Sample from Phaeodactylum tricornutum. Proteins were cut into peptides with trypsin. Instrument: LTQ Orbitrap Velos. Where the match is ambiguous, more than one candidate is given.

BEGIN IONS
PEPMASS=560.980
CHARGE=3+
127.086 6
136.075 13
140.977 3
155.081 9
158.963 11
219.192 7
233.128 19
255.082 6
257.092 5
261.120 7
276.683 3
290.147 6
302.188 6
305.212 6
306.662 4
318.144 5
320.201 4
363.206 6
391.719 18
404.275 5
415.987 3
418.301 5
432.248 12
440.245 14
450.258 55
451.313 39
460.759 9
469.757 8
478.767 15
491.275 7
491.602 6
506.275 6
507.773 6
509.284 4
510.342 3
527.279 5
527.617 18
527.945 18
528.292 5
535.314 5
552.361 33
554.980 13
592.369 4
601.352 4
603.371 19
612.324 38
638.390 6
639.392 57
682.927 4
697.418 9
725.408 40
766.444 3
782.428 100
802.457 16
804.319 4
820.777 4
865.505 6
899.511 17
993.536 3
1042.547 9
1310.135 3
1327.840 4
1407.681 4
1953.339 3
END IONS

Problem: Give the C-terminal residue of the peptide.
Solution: That is lysine (K).

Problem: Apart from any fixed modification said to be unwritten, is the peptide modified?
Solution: Yes, record an iTRAQ 8-plex tag on the N-terminus and an iTRAQ 8-plex tag on K10.

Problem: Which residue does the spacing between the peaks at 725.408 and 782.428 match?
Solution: For a gap of 57.020, the match is glycine (G), with residue mass 57.021.

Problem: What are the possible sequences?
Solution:
- [iTRAQ8plex]-SYGLGPYSTK[iTRAQ8plex] (confidence 90%)

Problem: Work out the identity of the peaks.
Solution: 127.086 = internal GP-CO, 136.075 = imm(Y), 155.081 = internal GP, 233.128 = internal PY-CO, 261.120 = internal PY, 276.683 = y2++, 305.212 = intact tag, 318.144 = internal GPY, 320.201 = y3++, 450.258 = y5++, 451.313 = y1+, 469.757 = y6-H2O++, 478.767 = y6++, 535.314 = y7++, 552.361 = y2+, 554.980 = parent-H2O+++, 612.324 = b3+, 639.392 = y3+, 697.418 = a4+, 725.408 = b4+, 782.428 = b5+, 802.457 = y4+, 899.511 = y5+, 1042.547 = b7+

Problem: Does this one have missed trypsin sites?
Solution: No, none.